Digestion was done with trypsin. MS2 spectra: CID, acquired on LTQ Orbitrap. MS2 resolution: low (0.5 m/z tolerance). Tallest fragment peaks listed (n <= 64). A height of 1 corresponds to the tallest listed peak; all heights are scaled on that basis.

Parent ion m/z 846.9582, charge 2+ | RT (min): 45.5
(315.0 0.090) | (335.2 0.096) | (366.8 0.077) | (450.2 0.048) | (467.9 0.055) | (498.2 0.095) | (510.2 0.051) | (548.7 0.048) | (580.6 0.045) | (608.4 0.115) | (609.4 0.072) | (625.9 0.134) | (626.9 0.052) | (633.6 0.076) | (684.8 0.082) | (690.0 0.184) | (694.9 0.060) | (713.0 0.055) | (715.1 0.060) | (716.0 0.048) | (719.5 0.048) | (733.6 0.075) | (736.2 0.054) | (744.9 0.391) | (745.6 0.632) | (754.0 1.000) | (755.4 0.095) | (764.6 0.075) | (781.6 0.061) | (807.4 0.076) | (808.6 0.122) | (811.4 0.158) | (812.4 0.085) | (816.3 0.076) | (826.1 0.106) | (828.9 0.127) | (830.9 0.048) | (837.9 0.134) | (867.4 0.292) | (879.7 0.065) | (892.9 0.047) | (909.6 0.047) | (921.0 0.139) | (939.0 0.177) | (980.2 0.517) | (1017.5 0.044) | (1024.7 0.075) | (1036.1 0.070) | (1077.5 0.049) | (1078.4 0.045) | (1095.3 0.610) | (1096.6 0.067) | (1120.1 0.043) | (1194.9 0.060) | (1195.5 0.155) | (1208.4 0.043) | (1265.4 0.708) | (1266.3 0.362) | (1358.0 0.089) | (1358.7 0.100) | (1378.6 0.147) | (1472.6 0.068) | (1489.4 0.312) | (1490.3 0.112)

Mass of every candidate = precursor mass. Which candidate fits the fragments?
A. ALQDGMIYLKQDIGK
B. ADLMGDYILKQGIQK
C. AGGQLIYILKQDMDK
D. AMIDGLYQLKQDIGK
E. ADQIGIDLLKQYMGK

ADQIGIDLLKQYMGK, labeled E. b and y ions that find a matching peak: 9 for A, 3 for B, 8 for C, 5 for D and 22 for E.

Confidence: near certain
Assigned peaks: 315.0 [b3], 335.2 [y3], 467.9 [b5-NH3], 498.2 [y4], 625.9 [y5], 626.9 [y5 isotope], 690.0 [y12 2+], 713.0 [b7], 745.6 [b13 2+], 754.0 [y6 or y13 2+], 811.4 [y14 2+], 826.1 [b8], 837.9 [precursor-H2O 2+], 867.4 [y7], 939.0 [b9], 980.2 [y8], 1077.5 [y9-H2O], 1095.3 [y9], 1195.5 [b11], 1208.4 [y10], 1265.4 [y11], 1266.3 [y11 isotope], 1358.7 [b12], 1378.6 [y12], 1472.6 [b13-NH3], 1489.4 [b13], 1490.3 [b13 isotope]